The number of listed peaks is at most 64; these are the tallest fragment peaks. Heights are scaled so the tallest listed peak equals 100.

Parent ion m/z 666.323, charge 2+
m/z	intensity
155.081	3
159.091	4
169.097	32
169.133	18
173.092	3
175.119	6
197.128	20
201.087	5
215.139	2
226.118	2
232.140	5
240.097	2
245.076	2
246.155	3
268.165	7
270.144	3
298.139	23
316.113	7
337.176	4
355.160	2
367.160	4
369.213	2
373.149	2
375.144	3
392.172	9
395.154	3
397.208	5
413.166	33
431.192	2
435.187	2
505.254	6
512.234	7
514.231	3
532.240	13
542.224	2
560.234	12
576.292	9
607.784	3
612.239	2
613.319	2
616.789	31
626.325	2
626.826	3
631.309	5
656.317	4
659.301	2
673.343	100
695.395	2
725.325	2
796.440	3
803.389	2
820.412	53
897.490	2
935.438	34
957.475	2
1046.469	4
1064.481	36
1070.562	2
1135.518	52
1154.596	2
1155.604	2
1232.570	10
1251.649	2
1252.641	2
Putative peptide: VPAEDFPALC(cam)GR
Estimated probability: 99%
Alternatives: none
Modifications: carbamidomethylation on C10 | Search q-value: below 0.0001 | Protein match: Methylmalonyl-CoA mutase (SPO0368, Q5LXF8) | Taxon: Ruegeria pomeroyi
Peak annotations:
internal-PA: 169.097
a2: 169.133
internal-AE-CO: 173.092
y1: 175.119
b2: 197.128
internal-AE: 201.087
y2: 232.140
internal-ED: 245.076
b3: 268.165
internal-PAE: 298.139
internal-AED: 316.113
y6 2+: 337.176
a4: 369.213
y3-NH3: 375.144
y3: 392.172
b4: 397.208
internal-PAED: 413.166
internal-DFPA: 431.192
y4: 505.254
b5: 512.234
internal-PAEDF: 560.234
y5: 576.292
y11-H2O 2+: 607.784
y11 2+: 616.789
a6: 631.309
y6-NH3: 656.317
b6: 659.301
y6: 673.343
y7-NH3: 803.389
y7: 820.412
y8: 935.438
y9-H2O: 1046.469
y9: 1064.481
y10: 1135.518
y11: 1232.570

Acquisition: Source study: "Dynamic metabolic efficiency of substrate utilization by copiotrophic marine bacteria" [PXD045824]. The study's record names Alteromonas macleodii and Ruegeria pomeroyi DSS-3. Proteolytic enzyme: trypsin. Which instrument? Orbitrap Fusion.